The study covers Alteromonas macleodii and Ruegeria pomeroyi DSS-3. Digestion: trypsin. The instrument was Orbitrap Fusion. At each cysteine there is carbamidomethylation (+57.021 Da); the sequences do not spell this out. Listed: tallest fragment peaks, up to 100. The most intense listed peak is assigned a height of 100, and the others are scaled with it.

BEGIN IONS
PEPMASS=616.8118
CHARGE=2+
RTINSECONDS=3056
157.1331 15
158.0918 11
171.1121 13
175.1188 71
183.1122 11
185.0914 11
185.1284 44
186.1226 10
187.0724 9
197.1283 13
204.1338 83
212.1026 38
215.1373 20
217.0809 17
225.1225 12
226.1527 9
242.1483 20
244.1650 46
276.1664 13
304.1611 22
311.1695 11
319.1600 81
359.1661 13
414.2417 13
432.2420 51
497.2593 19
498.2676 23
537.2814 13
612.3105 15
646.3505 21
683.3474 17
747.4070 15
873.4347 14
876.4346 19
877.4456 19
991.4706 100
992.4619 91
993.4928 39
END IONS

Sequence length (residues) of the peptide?
A total of 10 residues.

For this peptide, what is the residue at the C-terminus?
R, arginine.

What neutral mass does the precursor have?
Result 1231.609 Da; calc: (m/z − 1.00728) × 2.

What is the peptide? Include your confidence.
{"IQDETEQLTR": "firm, 99%"}

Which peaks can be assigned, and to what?
158.09 y1-NH3, 175.12 y1, 225.12 b2-NH3, 242.15 b2, 276.17 y2, 646.35 y5, 747.41 y6, 876.43 y7, 877.45 y7 isotope, 991.47 y8

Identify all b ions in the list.
b2.